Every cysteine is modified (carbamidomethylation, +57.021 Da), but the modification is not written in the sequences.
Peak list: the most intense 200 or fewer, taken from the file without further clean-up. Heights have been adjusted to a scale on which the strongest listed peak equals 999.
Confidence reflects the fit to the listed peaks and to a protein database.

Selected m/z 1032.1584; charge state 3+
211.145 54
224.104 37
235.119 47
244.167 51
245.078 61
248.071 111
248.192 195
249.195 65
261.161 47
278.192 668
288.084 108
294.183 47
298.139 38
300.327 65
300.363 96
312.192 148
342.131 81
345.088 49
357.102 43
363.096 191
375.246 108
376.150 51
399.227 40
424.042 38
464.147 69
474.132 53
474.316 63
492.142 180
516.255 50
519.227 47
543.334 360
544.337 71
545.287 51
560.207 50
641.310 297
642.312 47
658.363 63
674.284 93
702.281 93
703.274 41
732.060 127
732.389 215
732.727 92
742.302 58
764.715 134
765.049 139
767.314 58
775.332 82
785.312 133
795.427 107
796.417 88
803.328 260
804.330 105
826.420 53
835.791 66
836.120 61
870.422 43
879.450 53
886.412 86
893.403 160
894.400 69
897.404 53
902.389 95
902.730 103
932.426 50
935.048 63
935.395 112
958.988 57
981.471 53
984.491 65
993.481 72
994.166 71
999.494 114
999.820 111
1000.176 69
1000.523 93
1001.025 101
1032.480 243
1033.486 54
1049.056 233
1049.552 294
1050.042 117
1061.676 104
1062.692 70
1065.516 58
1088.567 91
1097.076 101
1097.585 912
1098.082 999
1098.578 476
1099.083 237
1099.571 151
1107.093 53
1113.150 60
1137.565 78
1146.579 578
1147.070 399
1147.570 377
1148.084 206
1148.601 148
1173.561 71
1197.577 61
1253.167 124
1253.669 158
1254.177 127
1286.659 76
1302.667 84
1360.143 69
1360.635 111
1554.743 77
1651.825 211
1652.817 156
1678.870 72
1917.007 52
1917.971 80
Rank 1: SCDEPLTPPPHSPTSMLQLIHDPVS(+79.97)PR(+6.02)
Match confidence: good, 90%
Modifications: phosphorylation on S25 and a heavy SILAC label on R27
Molecular formula: C124[13C]6H207N36O45PS2
Precursor mass error: +4.4 ppm
Bonds covered: 8 of 26
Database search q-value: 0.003
Protein: Lysine-specific demethylase 2A (KDM2A, Q9Y2K7)
Protein's organism: Homo sapiens
Residues whose order the peaks leave open: S1-C2, P5-L6, P8-I20, H21-D22, P23-S25, P26-R27
Ions assigned: 211.145 [internal PL] | 235.119 [internal PH] | 245.078 [internal DE] | 248.071 [b2] | 278.192 [y2] | 294.183 [internal PLT-H2O] | 312.192 [internal PLT] | 342.131 [internal DEP] | 345.088 [b3-H2O] | 363.096 [b3] | 464.147 [a4] | 474.132 [b4-H2O] | 492.142 [b4] | 516.255 [internal PPPHS] | 543.334 [y5-H3PO4] | 544.337 [y5-H3PO4 iso1] | 641.310 [y5] | 642.312 [y5 iso1] | 658.363 [y6-H3PO4] | 674.284 [a6] | 702.281 [b6] | 775.332 [a7] | 785.312 [b7-H2O] | 795.427 [y7-H3PO4] | 803.328 [b7] | 804.330 [b7 iso1] | 893.403 [y7] | 894.400 [y7 iso1] | 999.494 [p-H3PO4+++] | 999.820 [p-H3PO4+++ iso1] | 1000.523 [y18-H3PO4++] | 1001.025 [y18-H3PO4++ iso1] | 1049.056 [y19-H3PO4++] | 1049.552 [y19-H3PO4++ iso1] | 1097.585 [y20-H3PO4++] | 1098.082 [y20-H3PO4++ iso1] | 1098.578 [y20-H3PO4++ iso2] | 1099.083 [y20-H3PO4++ iso3] | 1137.565 [y20-H2O++] | 1146.579 [y20++] | 1147.070 [y20++ iso1] | 1147.570 [y20++ iso2] | 1253.167 [y23-H3PO4++] | 1253.669 [y23-H3PO4++ iso1] | 1254.177 [y23-H3PO4++ iso2] | 1360.143 [b25-H3PO4++] | 1360.635 [b25-H3PO4++ iso1]

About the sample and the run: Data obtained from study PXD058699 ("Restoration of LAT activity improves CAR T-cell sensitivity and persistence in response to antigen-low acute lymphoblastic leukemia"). In terms of species, the sample is from Homo sapiens. Sample details: strain: Jurkat (CD22BBz CAR clone) co-incubated with NALM6; material: cells; time: 15 min co-incubation; extract: phosphopeptides (TiO2 and Fe-NTA enrichment); fraction: high pH fraction 11. Proteolysis: trypsin. Measured on Q Exactive HF-X (HCD).